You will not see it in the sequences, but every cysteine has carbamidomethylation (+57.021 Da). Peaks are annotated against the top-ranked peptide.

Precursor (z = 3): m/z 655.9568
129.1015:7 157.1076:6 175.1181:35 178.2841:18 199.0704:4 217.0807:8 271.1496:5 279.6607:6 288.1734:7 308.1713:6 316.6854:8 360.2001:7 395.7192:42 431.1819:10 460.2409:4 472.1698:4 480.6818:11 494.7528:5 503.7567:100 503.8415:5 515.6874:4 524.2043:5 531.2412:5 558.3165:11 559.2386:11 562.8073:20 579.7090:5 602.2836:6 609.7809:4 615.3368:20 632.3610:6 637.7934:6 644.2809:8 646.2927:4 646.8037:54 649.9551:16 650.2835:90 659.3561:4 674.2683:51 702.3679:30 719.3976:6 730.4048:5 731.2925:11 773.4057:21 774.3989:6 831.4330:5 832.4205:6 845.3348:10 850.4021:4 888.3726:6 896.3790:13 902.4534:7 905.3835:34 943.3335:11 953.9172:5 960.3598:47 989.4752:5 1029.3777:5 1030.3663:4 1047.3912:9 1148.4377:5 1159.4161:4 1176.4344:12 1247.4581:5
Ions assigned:
m/z 503.7567: y(9)++
m/z 650.2835: prec-NH3+++
m/z 646.8037: y(12)++
m/z 674.2683: b(6)
m/z 960.3598: b(9)
m/z 395.7192: y(7)++
m/z 175.1181: y(1)
m/z 905.3835: y(17)++
m/z 702.3679: y(6)-NH3
m/z 773.4057: y(7)-NH3
m/z 615.3368: y(5)-NH3
m/z 649.9551: prec-H2O+++
m/z 896.3790: b(17)++
m/z 1176.4344: b(11)
m/z 558.3165: y(4)-NH3
m/z 559.2386: b(5)
m/z 480.6818: b(9)++
m/z 943.3335: b(9)-NH3
m/z 731.2925: b(7)
m/z 845.3348: b(8)
m/z 431.1819: b(4)
m/z 1047.3912: b(10)
m/z 217.0807: internal SE
m/z 316.6854: y(5)++
m/z 288.1734: y(4)++
m/z 360.2001: y(6)++
m/z 902.4534: y(8)-NH3
m/z 719.3976: y(6)
m/z 157.1076: y(1)-H2O
m/z 637.7934: y(12)-H2O++
m/z 308.1713: y(5)-NH3++
m/z 632.3610: y(5)
m/z 279.6607: y(4)-NH3++
m/z 1029.3777: b(10)-H2O
m/z 1148.4377: a(11)
m/z 579.7090: b(11)-H2O++
m/z 271.1496: b(3)
m/z 989.4752: y(9)-NH3
m/z 1247.4581: b(12)
m/z 494.7528: y(9)-H2O++
m/z 524.2043: b(10)++
m/z 1030.3663: b(10)-NH3
m/z 1159.4161: b(11)-NH3
m/z 515.6874: b(10)-NH3++
m/z 472.1698: b(9)-NH3++
m/z 609.7809: y(11)-NH3++
m/z 199.0704: internal SE-H2O
m/z 460.2409: y(8)++
Ranking:
1) RGGCQDGNDSEASGPFRR - 99%
Formula: C76H120N30O30S | Mass error: -1.1 ppm | Backbone bonds with an ion: 14 of 17

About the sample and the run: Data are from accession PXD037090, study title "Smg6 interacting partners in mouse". The sample under study is from Mus musculus. Sample conditions: material: chromatoid body from testis; genotype: control (Smg6 floxed, Ngn3-Cre negative); extract: DDX4 immunoprecipitation (chromatoid body isolation). Digested with trypsin. Acquisition details: instrument LTQ Orbitrap Elite, fragmentation HCD.